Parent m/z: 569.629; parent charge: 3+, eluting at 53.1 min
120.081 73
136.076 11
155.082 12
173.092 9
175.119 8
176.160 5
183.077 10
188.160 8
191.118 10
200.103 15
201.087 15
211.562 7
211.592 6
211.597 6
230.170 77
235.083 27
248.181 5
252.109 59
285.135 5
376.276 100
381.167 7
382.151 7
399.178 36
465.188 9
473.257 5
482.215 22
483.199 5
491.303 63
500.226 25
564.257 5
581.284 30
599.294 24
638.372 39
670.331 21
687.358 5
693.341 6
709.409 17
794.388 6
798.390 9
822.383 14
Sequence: NHFTVAQAEAFDK(+229.16), probability 0.99
Chemical formula: C74[13C]4H116N19[15N]O23 | Matched intensity: 84% | Bonds covered: 10 of 12 | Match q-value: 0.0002 | Order not fixed by the main ion series: N1-H2, A8-E9
Marked peaks:
m/z 376.276: y1
m/z 230.170: intact tag
m/z 120.081: Imm-F
m/z 491.303: y2
m/z 252.109: b2
m/z 638.372: y3
m/z 399.178: b3
m/z 581.284: b5-H2O
m/z 235.083: b2-NH3
m/z 500.226: b4
m/z 599.294: b5
m/z 482.215: b4-H2O
m/z 670.331: b6
m/z 709.409: y4
m/z 200.103: int AQ
m/z 201.087: int AE
m/z 183.077: int AE-H2O
m/z 798.390: b7
m/z 173.092: int AE-CO
m/z 381.167: b3-H2O
m/z 382.151: b3-NH3
m/z 285.135: int HF
m/z 483.199: b4-NH3

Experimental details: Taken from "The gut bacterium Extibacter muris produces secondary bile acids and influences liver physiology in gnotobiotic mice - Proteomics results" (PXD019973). Source species: Mus musculus. Recorded for this sample: material: liver. For digestion, trypsin was used. Mass spectrometer: Q Exactive HF.